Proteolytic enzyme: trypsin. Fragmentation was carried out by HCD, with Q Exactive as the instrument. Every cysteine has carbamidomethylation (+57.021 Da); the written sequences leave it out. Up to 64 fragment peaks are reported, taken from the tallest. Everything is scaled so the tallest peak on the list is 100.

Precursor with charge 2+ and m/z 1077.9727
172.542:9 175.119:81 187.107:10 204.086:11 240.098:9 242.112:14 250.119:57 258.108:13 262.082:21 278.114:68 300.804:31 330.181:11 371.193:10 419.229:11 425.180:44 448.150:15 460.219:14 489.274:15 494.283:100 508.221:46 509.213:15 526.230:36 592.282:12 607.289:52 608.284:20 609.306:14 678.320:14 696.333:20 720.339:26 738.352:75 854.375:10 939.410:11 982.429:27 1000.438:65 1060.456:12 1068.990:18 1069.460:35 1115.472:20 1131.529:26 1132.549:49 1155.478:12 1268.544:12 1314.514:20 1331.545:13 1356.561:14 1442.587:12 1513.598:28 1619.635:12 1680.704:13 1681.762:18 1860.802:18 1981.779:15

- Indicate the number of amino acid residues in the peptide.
  Length: 17 residues.

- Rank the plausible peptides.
  NYFTVAQSEDFDEDYRR
Assignment confidence: 99%

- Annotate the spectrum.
  y1 at 175.119; y3 at 494.283; y4 at 609.306; y5 at 738.352; y7 at 1000.438; y8 at 1115.472; y10 at 1331.545; y15 2+ at 939.410; b2 at 278.114; b3 at 425.180; b4 at 526.230; b6 at 696.333; b10 at 1155.478; y4-NH3 at 592.282; y5-H2O at 720.339; y7-H2O at 982.429; y10-NH3 at 1314.514; y11-NH3 at 1442.587; y12-NH3 at 1513.598; y15-NH3 at 1860.802; b4-H2O at 508.221; b4-NH3 at 509.213; b5-H2O at 607.289; b6-H2O at 678.320; a2 at 250.119; parent-NH3 2+ at 1069.460; int(FTVA) at 419.229

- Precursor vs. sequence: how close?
  The mass error is +0.8 ppm, as the calculated m/z is 1077.9718.

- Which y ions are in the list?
  y1, y3, y4, y5, y7, y8, y10 and y15.

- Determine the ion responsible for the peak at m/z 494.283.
  It is y3 at m/z 494.283: the last 3 residues (YRR), charge 1+.